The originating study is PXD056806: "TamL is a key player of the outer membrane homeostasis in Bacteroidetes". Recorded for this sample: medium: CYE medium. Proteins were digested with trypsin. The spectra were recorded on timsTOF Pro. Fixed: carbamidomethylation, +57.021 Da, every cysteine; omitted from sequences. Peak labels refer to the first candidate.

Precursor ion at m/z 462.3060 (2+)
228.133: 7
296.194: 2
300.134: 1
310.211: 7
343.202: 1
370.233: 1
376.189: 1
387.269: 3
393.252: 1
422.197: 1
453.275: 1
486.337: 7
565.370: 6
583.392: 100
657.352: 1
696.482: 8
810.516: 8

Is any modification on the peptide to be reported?
No, nothing to report.

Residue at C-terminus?
Arginine [R].

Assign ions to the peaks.
387.269: y3 +IVR, 486.337: y4 +V, 583.392: y5 +P, 810.516: y7 +NI, 228.133: b2 +LN, 310.211: internal IPV

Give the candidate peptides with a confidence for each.
LNIPVIVR (99%)

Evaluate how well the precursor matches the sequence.
Taking 462.3055 as the calculated m/z, the error equals +1.1 ppm.